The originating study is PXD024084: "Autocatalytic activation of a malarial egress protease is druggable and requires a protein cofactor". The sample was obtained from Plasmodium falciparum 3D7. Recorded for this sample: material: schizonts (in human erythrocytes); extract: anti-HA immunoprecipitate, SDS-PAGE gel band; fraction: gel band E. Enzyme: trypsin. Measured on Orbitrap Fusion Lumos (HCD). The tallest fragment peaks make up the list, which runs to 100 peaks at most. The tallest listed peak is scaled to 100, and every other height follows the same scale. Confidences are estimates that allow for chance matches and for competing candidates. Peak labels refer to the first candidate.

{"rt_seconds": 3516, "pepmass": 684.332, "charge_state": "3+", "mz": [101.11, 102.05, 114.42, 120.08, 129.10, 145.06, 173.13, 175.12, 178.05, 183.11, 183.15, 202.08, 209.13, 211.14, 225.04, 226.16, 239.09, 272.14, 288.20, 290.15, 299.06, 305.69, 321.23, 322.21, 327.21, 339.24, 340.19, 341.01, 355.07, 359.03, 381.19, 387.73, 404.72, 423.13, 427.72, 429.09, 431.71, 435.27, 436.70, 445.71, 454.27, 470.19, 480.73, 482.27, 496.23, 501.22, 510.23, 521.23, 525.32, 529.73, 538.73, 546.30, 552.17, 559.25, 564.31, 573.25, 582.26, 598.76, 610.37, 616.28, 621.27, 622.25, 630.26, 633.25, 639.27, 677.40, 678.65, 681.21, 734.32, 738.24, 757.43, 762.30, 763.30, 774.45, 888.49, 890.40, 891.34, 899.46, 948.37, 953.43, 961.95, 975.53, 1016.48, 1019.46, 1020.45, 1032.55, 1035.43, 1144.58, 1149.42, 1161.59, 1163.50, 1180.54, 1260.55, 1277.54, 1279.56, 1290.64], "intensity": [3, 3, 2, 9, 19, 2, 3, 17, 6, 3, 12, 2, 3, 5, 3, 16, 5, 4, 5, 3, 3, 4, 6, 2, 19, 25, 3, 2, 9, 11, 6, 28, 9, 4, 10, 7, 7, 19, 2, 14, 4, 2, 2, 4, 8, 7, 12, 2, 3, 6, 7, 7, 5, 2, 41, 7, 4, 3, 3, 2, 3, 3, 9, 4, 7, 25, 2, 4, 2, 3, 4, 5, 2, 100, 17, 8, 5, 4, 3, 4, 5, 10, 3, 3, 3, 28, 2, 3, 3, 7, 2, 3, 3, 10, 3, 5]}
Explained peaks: 175.12 (y1), 288.20 (y2), 435.27 (y3), 564.31 (y4), 677.40 (y5), 774.45 (y6), 387.73 (y6²⁺), 888.49 (y7), 975.53 (y8), 1032.55 (y9), 1161.59 (y10), 1290.64 (y11), 961.95 (y16²⁺), 226.16 (b2), 339.24 (b3), 454.27 (b4), 610.37 (b5), 305.69 (b5²⁺), 381.19 (b6²⁺), 890.40 (b7), 445.71 (b7²⁺), 1019.46 (b8), 510.23 (b8²⁺), 538.73 (b9²⁺), 1163.50 (b10), 582.26 (b10²⁺), 1277.54 (b11), 639.27 (b11²⁺), 546.30 (y4-H2O), 757.43 (y6-NH3), 953.43 (y16-NH3²⁺), 209.13 (b2-NH3), 321.23 (b3-H2O), 322.21 (b3-NH3), 436.70 (b7-H2O²⁺), 501.22 (b8-H2O²⁺), 529.73 (b9-H2O²⁺), 573.25 (b10-H2O²⁺), 630.26 (b11-H2O²⁺), 101.11 (a1), 678.65 (precursor-NH3³⁺), 145.06 (int. GS), 183.15 (int. PI-CO), 202.08 (int. SN), 211.14 (int. PI), 272.14 (int. DR), 340.19 (int. PLE), 423.13 (int. DRC(+47.98)), 482.27 (int. PIDR), 552.17 (int. DRC(+47.98)E), 762.30 (int. PIDRC(+47.98)E), 102.05 (E immonium), 120.08 (F immonium)
Putative peptide: KPIDRC(+47.98)EEGSNPLEFLR 0.90
Modifications: trioxidation on C6; Formula: C86H139N25O31S; Explained intensity: 73%; Cleavages seen: 16 of 16; Source protein: Serine-repeat antigen protein 6 (SERA6, Q9TY96); Residues: 679-695; Organism: Plasmodium falciparum; Neutral mass: 2049.974 Da